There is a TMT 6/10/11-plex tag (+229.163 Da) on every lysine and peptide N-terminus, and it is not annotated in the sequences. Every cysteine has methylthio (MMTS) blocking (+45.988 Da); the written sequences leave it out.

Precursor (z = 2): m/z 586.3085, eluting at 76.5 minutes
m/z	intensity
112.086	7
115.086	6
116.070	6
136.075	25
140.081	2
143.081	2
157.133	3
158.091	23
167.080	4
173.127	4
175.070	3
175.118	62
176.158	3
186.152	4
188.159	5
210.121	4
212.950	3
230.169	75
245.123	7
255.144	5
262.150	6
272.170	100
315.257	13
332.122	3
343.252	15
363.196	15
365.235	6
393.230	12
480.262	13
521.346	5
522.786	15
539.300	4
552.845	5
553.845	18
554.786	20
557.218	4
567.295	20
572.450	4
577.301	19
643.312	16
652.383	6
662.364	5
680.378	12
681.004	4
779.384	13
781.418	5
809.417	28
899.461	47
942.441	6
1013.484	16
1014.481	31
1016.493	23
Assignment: YSSLETSR - 99%
Calculated mass: 1170.6084 Da | Precursor mass error: -5.0 ppm | Explained intensity: 47% | Cleavages seen: 7 of 7
Matched peaks: 112.086 (immonium R-17) | 136.075 (immonium Y) | 158.091 (y1-17) | 175.118 (y1) | 230.169 (intact tag) | 245.123 (y2-17) | 262.150 (y2) | 363.196 (y3) | 365.235 (a1) | 393.230 (b1) | 480.262 (b2) | 539.300 (a3) | 567.295 (b3) | 577.301 (precursor-18^2) | 652.383 (a4) | 662.364 (b4-18) | 680.378 (b4) | 779.384 (y7) | 809.417 (b5)

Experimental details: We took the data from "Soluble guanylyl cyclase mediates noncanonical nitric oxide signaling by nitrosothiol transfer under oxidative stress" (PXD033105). The study covers Mus musculus and Rattus norvegicus. Digestion enzyme: trypsin. Acquisition was done on Q Exactive HF.